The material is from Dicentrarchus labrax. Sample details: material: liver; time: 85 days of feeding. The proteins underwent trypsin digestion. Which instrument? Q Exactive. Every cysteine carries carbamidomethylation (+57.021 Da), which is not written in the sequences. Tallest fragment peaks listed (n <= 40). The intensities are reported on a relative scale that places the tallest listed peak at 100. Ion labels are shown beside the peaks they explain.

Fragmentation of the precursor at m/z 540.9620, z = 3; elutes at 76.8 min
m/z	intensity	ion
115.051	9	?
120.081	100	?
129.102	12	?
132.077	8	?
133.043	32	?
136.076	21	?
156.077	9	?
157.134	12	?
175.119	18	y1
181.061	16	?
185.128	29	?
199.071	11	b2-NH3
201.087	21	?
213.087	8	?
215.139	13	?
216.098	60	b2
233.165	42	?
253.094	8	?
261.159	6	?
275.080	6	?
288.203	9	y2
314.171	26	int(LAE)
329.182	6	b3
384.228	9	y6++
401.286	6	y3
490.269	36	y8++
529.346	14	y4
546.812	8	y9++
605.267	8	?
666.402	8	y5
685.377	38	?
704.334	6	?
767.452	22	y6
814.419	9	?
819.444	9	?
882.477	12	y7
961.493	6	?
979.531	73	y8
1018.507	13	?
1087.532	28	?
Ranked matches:
#1 SQLAELPDTHQLLR | 99%
Modifications: none
Elemental formula: C70H117N21O23
Calculated mass: 1619.8631 Da
Matched intensity: 40%
Backbone bonds with an ion: 11 of 13
From protein: Short-chain specific acyl-CoA dehydrogenase, mitochondrial (acads, A0A8C4H9R0)
Protein's organism: Dicentrarchus labrax
Order taken from the database: S1-Q2, A4-E5